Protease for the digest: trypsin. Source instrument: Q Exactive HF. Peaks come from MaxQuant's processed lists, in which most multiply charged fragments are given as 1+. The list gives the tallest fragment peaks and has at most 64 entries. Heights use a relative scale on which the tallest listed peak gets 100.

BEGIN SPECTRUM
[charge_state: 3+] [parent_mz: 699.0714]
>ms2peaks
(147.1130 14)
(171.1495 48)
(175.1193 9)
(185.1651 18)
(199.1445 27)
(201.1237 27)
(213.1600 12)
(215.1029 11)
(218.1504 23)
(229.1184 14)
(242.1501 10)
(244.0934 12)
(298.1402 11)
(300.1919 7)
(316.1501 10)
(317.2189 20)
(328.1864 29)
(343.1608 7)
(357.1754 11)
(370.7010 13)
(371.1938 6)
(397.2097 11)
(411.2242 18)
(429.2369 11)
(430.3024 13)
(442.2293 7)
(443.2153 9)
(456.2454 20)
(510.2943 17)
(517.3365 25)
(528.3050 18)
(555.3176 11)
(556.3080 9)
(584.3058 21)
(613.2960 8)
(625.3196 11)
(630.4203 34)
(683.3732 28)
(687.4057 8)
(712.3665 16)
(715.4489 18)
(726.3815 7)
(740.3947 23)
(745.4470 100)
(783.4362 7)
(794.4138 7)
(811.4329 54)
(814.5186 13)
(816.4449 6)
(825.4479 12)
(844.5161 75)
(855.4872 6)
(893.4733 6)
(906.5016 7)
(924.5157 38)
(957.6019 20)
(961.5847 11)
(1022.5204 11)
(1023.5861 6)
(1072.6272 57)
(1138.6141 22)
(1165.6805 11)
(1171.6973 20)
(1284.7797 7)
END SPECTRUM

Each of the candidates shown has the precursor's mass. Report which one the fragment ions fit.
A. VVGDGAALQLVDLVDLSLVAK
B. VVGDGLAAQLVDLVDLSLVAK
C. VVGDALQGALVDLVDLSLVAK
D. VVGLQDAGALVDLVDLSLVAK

Best fit: C
How many b and y ions match? 19 for A, 19 for B, 22 for C and 19 for D.

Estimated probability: 0.99
Annotation:
147.11,y1
171.15,a2
185.17,internal-LV-CO
199.14,b2
201.12,y2-NH3
213.16,internal-LV
215.10,internal-VD
218.15,y2
229.12,internal-DL
242.15,internal-LQ
244.09,internal-GDA
298.14,internal-DLS-H2O
300.19,y3-NH3
316.15,internal-DLS
317.22,y3
328.19,internal-LVD
343.16,internal-VGDA
357.18,internal-GDAL
371.19,b4
429.24,internal-DLSL
430.30,y4
442.23,b5
443.22,internal-DLVD
517.34,y5
528.31,y10-NH3^2+
555.32,b6
630.42,y6
683.37,b7
740.39,b8
745.45,y7
783.44,a9
794.41,b9-NH3
811.43,b9
844.52,y8
906.50,b10-H2O
924.52,b10
957.60,y9
1023.59,b11
1072.63,y10
1138.61,b12
1171.70,y11
1284.78,y12